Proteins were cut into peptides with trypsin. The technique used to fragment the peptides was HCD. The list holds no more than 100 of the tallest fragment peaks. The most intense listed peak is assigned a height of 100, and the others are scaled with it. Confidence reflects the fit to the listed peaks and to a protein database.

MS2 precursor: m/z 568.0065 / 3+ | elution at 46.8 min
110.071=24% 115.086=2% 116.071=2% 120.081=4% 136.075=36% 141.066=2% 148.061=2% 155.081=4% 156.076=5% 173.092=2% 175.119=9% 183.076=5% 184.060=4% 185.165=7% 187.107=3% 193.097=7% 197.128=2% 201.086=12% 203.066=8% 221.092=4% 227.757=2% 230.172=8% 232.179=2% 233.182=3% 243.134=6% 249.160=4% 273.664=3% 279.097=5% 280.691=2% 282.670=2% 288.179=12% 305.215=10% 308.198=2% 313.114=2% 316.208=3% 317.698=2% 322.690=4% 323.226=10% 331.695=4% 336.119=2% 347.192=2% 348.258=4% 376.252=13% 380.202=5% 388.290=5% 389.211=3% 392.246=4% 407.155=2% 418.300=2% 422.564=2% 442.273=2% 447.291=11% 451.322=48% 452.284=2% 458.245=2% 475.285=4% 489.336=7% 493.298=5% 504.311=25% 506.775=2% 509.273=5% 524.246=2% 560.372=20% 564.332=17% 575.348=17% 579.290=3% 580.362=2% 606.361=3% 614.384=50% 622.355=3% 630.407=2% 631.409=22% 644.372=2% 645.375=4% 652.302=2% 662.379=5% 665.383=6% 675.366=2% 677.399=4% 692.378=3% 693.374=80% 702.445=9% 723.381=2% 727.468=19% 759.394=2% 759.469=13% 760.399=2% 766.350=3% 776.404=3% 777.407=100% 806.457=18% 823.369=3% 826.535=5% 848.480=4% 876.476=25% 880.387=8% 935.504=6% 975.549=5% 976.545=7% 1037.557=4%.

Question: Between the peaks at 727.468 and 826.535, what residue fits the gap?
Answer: With a residue mass of 99.068, valine (V) matches the gap of 99.067.

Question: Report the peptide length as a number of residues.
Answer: The peptide is 11 residues long.

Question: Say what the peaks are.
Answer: 451.322 -> y1, 614.384 -> y2, 727.468 -> y3, 826.535 -> y4, 564.332 -> y7++, 376.252 -> b1, 447.291 -> b2, 504.311 -> b3, 575.348 -> b4, 662.379 -> b5, 777.407 -> b6, 876.476 -> b7, 975.549 -> b8, 644.372 -> b5-H2O, 759.394 -> b6-H2O, 348.258 -> a1, 848.480 -> a7, 203.066 -> SD internal, 136.075 -> immonium Y, 305.215 -> intact tag

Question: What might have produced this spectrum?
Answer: [TMTpro]-AAGASDVVLYK[TMTpro] (secure)